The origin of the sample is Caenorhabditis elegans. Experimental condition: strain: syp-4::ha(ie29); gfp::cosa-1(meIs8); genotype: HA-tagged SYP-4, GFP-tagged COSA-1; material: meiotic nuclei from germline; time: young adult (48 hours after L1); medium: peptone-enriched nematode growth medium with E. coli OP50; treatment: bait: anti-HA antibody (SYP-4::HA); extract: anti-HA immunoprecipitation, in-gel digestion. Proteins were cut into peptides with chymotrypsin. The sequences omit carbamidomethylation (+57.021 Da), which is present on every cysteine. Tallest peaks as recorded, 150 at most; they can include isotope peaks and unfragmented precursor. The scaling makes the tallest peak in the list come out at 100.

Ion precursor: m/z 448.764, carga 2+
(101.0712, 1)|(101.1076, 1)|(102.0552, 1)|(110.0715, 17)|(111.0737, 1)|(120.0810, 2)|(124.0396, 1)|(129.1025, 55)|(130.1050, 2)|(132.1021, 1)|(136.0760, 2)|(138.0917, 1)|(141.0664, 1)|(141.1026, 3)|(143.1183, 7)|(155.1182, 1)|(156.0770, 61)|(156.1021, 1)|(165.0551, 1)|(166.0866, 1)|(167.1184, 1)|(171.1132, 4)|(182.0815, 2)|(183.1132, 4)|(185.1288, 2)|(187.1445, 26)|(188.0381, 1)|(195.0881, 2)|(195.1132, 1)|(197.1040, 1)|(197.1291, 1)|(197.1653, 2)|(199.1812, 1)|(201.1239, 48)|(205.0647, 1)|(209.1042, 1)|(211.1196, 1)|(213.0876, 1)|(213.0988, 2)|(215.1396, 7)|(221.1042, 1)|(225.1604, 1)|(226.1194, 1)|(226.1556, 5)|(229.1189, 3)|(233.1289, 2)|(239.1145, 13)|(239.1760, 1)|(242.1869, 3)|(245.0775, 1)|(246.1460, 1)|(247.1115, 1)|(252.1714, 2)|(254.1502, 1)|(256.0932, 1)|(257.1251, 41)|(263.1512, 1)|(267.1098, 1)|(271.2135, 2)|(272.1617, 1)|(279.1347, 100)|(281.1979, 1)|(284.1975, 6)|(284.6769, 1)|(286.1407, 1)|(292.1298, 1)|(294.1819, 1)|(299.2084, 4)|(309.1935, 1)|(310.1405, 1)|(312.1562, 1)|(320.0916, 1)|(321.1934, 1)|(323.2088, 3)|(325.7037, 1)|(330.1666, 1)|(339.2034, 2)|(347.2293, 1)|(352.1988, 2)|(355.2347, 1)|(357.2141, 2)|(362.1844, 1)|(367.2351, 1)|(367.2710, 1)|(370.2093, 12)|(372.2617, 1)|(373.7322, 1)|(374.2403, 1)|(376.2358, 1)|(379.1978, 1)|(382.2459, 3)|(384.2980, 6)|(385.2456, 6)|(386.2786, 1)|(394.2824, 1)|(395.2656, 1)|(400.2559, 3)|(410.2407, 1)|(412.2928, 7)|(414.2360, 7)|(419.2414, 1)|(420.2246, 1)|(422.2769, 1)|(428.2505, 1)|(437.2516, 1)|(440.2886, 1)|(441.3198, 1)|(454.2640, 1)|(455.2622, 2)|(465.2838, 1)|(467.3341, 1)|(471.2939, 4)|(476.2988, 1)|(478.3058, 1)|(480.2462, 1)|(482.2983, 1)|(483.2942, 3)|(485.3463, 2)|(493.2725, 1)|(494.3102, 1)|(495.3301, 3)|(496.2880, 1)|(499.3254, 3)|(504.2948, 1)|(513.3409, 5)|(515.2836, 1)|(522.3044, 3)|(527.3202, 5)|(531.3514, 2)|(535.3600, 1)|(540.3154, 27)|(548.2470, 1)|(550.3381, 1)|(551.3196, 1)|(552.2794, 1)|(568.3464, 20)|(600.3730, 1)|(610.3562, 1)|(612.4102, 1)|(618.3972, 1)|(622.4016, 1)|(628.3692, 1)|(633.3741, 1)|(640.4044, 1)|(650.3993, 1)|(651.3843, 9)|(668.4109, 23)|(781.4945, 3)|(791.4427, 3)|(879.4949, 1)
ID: DLKGIITH
P(correct): 0.99
Competing matches: none
Calculated monoisotopic mass: 895.5127 Da | Explained intensity: 55% | Backbone bonds with an ion: 7 of 7 | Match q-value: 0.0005 | Measured neutral mass: 895.513 Da | Residues whose order the peaks leave open: none
Ion assignments:
- K immonium, 101.1076
- H immonium, 110.0715
- H immonium 13C, 111.0737
- internal GI-CO, 143.1183
- y1, 156.0770
- internal GI, 171.1132
- internal IT-CO, 187.1445
- internal IT-H2O, 197.1291
- a2, 201.1239
- internal IT, 215.1396
- b2, 229.1189
- y2-H2O, 239.1145
- internal LK, 242.1869
- y2, 257.1251
- internal GII, 284.1975
- internal LKG, 299.2084
- y6-H2O²⁺, 325.7037
- b3-H2O, 339.2034
- y3-H2O, 352.1988
- b3, 357.2141
- y3, 370.2093
- y7-H2O²⁺, 382.2459
- internal GIIT, 385.2456
- internal LKGI, 412.2928
- b4, 414.2360
- y4-H2O, 465.2838
- y4, 483.2942
- a5, 499.3254
- y5-H2O, 522.3044
- b5, 527.3202
- y5, 540.3154
- a6, 612.4102
- b6, 640.4044
- y6-H2O, 650.3993
- y6-NH3, 651.3843
- y6, 668.4109
- y7, 781.4945